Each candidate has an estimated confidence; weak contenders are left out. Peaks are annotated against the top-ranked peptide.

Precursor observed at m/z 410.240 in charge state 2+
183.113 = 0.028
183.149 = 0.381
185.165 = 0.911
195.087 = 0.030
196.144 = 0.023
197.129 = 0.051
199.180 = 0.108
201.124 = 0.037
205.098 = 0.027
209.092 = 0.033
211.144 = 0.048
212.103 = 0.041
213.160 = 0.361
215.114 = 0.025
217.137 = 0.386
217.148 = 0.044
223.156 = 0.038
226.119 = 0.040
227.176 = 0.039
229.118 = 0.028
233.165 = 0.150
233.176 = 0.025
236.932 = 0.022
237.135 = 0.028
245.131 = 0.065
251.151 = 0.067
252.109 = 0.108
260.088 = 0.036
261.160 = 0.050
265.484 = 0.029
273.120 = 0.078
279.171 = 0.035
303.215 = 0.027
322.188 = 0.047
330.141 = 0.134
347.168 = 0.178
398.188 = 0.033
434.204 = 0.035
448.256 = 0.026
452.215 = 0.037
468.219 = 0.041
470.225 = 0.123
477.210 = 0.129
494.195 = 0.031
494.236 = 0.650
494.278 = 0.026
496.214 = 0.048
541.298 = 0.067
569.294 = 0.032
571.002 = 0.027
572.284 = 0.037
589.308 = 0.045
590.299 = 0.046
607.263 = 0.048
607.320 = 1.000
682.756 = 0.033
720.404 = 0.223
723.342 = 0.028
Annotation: y3 at 347.17, y4 at 494.24, y5 at 607.32, y6 at 720.40, b2 at 213.16, y2-NH3 at 273.12, y3-NH3 at 330.14, y4-NH3 at 477.21, y5-H2O at 589.31, y5-NH3 at 590.30, a2 at 185.17, internal LL-CO at 199.18, internal FG at 205.10, internal LL at 227.18, internal LF-CO at 233.17, internal LF at 261.16
Proposed peptide: VLLFGDR
Est. probability: 0.98
Lower-ranked matches: none close
PTMs: none
Molecular formula: C38H62N10O10
Monoisotopic mass: 818.4650 Da
Cleavages seen: 4 of 6
Source protein: Hydroxyacylglutathione hydrolase, putative (CT2045, Q8KAV6)
Measured neutral mass: 818.465 Da

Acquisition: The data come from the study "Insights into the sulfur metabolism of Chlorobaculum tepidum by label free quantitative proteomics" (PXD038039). Sample source (organism): Chlorobaculum tepidum TLS. Recorded for this sample: material: whole cell lysate; time: 40 hours post incubation. Proteins were subjected to digestion with trypsin. Tandem mass spectra were obtained by HCD.